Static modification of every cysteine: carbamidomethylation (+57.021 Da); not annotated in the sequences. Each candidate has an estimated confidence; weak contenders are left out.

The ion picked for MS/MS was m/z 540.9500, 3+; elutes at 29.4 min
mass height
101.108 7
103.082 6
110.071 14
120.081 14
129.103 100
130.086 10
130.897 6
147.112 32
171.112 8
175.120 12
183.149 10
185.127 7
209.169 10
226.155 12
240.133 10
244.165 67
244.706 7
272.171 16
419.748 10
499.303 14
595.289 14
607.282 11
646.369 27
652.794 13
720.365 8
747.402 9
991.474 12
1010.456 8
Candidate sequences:
* KGTSQKDETFNLPR: 0.90
Chemical formula: C69H113N21O24
Calculated mass: 1619.8267 Da
Matched intensity: 24%
Protein match: Guanylate-binding protein 1 (GBP1, P32455)
Species: Homo sapiens
Stretches of unproven order: K1-K6, D7-E8, N11-L12
Fragment annotation:
175.12 y1+ +R
272.17 y2+ +P
499.30 y4+ +NL
646.37 y5+ +F
747.40 y6+ +T
991.47 y8+ +DE
101.11 a1+
120.08 Imm-F

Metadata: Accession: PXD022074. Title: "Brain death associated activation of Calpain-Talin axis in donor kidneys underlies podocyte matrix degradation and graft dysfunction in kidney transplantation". Sample species: Homo sapiens. Experimental condition: run type: fraction series; material: kidney cortex biopsy, pooled; fraction: gel slice 11. Protease used: trypsin. The experiment used Q Exactive HF as its mass spectrometer.